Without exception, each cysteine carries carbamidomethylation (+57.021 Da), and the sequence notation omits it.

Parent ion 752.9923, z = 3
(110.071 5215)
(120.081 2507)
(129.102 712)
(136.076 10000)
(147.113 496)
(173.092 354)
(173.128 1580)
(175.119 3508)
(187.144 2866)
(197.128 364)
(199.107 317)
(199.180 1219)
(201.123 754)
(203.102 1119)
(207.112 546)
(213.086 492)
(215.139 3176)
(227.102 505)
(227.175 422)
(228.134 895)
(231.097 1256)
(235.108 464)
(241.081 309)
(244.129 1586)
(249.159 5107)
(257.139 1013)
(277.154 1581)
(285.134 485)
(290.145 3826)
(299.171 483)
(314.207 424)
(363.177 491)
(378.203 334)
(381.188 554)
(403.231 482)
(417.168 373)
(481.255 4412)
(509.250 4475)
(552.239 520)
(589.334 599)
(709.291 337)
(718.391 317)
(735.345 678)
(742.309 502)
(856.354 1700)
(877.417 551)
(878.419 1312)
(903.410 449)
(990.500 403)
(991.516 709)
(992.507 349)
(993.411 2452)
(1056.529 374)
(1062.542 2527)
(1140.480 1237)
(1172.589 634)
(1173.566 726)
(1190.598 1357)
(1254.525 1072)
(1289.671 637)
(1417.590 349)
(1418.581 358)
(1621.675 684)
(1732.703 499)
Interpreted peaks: y1 = 175.12, y2 = 290.15, y4 = 552.24, y5 = 742.31, y6 = 856.35, y7 = 993.41, y8 = 1140.48, y9 = 1254.53, y10 = 1417.59, y10(2+) = 709.29, y12 = 1621.68, b2 = 277.15, b3 = 378.20, y13-H2O = 1732.70, a2 = 249.16, int LT-CO = 187.14, int LT-H2O = 197.13, int TE-CO = 203.10, int TE-H2O = 213.09, int LT = 215.14, int TE = 231.10, int FH-CO = 257.14, int FH = 285.13, H immonium = 110.07, F immonium = 120.08, Y immonium = 136.08, y10 isotope = 1418.58
Plausible peptides:
- YLTEEGFYNFHNW[+3.9949]FDDR (90%)
Modified residues: oxidation to kynurenine on W13; Precursor error: +0.1 ppm; Backbone bonds with an ion: 12 of 16; Residues the ladder does not order: Y1-L2, G6-F7, F14-D15

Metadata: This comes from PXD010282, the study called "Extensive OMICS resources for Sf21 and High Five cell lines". The study's record names Spodoptera frugiperda and Trichoplusia ni. Enzymatic digestion was performed using trypsin. The software merged each recognised isotope cluster into one peak at charge 1.